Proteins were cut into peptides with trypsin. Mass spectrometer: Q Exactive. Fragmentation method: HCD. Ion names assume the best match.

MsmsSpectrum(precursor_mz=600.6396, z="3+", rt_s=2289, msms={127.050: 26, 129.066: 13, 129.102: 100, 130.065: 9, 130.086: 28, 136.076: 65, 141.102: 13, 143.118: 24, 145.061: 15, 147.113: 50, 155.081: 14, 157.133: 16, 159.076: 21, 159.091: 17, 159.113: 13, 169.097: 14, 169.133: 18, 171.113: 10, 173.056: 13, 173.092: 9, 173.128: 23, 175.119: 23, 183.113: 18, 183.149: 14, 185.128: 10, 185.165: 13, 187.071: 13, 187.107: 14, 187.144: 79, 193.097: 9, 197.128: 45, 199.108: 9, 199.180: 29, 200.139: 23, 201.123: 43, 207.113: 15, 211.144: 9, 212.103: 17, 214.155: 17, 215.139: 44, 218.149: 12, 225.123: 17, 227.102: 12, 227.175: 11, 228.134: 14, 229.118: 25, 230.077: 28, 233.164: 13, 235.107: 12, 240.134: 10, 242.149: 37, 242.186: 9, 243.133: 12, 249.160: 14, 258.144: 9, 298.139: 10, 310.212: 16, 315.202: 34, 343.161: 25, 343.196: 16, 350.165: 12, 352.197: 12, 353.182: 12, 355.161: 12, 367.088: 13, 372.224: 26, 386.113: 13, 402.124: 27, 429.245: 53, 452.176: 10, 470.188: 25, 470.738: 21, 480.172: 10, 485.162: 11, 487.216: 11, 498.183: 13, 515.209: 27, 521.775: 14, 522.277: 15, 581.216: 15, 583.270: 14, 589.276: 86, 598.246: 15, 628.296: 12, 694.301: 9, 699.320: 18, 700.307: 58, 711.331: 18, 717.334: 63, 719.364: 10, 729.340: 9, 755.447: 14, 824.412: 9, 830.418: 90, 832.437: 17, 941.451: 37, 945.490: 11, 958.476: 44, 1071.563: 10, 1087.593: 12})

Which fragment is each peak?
[(147.113, "y1"), (218.149, "y2"), (315.202, "y3"), (372.224, "y4"), (429.245, "y5"), (589.276, "y6"), (717.334, "y7"), (830.418, "y8"), (958.476, "y9"), (1071.563, "y10"), (173.056, "b2"), (402.124, "b4"), (515.209, "b5"), (628.296, "b6"), (729.340, "b7"), (129.102, "y1-H2O"), (130.086, "y1-NH3"), (200.139, "y2-H2O"), (201.123, "y2-NH3"), (700.307, "y7-NH3"), (941.451, "y9-NH3"), (498.183, "b5-NH3"), (711.331, "b7-H2O"), (824.412, "b8-H2O"), (145.061, "a2"), (487.216, "a5"), (212.103, "GGP internal"), (343.161, "NDL internal"), (343.196, "TIQ internal")]

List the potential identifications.
GDNDLLTIQIQC(+57.02)GGPAK
ID confidence: almost certain, 99%

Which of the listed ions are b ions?
b2, b4, b5, b6 and b7.

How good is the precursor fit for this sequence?
The calculated m/z is 600.6367, so the error is +4.8 ppm.

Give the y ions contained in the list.
y1, y2, y3, y4, y5, y6, y7, y8, y9 and y10.

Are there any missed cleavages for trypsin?
Zero missed sites.